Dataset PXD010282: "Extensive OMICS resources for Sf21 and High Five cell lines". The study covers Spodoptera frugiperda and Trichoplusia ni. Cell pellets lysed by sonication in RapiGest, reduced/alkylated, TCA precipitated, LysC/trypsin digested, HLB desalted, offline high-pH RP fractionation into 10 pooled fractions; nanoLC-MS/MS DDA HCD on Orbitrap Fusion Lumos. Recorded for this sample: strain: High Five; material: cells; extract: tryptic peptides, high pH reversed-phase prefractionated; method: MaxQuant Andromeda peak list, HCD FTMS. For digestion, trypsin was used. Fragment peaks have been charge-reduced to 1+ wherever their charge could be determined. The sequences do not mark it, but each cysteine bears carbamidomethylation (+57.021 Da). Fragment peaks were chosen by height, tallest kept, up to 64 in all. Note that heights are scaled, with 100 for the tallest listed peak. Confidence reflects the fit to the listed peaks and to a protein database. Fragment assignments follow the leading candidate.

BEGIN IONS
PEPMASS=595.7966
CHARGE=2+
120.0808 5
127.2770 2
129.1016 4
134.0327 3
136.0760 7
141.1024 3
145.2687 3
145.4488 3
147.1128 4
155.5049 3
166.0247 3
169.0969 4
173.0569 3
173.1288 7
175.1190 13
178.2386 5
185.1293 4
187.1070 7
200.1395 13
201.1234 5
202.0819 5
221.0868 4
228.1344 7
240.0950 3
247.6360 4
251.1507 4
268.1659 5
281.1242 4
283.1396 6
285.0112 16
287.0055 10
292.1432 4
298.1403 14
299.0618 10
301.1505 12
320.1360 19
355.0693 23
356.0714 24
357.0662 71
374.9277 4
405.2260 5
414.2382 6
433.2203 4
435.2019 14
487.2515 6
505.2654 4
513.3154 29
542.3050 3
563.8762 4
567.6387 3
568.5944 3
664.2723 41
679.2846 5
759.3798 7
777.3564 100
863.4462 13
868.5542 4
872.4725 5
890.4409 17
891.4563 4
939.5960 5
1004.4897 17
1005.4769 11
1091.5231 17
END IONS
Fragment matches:
y1 +R: 175.12
y3 +ME: 435.20
y5 +ND: 664.27
y6 +I: 777.36
y7 +I: 890.44
y8 +N: 1004.49
y9 +S: 1091.52
b2 +VS: 187.11
b3 +N: 301.15
b4 +I: 414.24
b2-H2O: 169.10
b3-H2O: 283.14
Hits: {"VSNIINDMER": "firm, 99%"}
Mods: none | Chemical formula: C48H83N15O18S | Mass error: +2.1 ppm | Explained intensity: 37% | Backbone bonds with an ion: 7 of 9 | Source protein: Uncharacterized protein LOC113492539 isoform X1 (LOC113492539, A0A7E5VC03) | Protein's organism: Trichoplusia ni | Measured neutral mass: 1189.579 Da